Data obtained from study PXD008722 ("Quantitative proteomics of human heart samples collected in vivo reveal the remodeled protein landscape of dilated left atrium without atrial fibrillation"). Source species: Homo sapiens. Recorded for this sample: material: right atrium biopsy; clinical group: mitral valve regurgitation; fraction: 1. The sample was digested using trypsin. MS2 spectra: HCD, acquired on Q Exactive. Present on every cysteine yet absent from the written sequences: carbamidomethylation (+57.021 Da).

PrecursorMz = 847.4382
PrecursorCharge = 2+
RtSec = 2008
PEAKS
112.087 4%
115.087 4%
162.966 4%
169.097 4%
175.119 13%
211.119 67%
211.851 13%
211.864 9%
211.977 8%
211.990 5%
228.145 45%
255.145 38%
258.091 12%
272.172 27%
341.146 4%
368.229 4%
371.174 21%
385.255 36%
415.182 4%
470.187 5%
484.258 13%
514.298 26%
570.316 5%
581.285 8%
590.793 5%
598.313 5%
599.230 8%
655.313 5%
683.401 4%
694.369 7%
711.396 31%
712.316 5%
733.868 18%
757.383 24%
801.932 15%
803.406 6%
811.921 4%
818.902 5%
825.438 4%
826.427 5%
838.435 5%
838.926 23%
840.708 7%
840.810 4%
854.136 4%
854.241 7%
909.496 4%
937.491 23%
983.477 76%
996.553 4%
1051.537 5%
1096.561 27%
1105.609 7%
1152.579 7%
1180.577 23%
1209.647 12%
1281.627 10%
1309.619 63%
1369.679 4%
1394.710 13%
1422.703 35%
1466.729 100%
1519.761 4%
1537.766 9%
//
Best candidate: ARPCIIPENEEIPR
How sure: 99%
Molecular formula: C72H120N22O23S
Theoretical neutral mass: 1692.8617 Da
Explained intensity: 88%
Bond coverage: 12 of 13
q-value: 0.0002
Protein match: LIM and senescent cell antigen-like-containing domain protein 3 (LIMS3, P0CW19)
Position in protein: 7-20
Protein's organism: Homo sapiens
Peak labels: 175.12 = y1 | 272.17 = y2 | 385.26 = y3 | 514.30 = y4 | 757.38 = y6 | 983.48 = y8 | 1096.56 = y9 | 1209.65 = y10 | 1369.68 = y11 | 1466.73 = y12 | 733.87 = y12^2+ | 811.92 = y13^2+ | 228.15 = b2 | 598.31 = b5 | 711.40 = b6 | 937.49 = b8 | 1051.54 = b9 | 1180.58 = b10 | 590.79 = b10^2+ | 1309.62 = b11 | 655.31 = b11^2+ | 1422.70 = b12 | 1519.76 = b13 | 255.15 = y2-NH3 | 368.23 = y3-NH3 | 803.41 = y13-NH3^2+ | 211.12 = b2-NH3 | 581.29 = b5-NH3 | 694.37 = b6-NH3 | 570.32 = a5 | 683.40 = a6 | 909.50 = a8 | 1152.58 = a10 | 1281.63 = a11 | 1394.71 = a12 | 838.44 = p-H2O^2+ | 838.93 = p-NH3^2+ | 258.09 = internal PC | 341.15 = internal PEN | 371.17 = internal PCI | 470.19 = internal PENE | 484.26 = internal PCII | 599.23 = internal PENEE | 712.32 = internal PENEEI | 112.09 = imm. R-NH3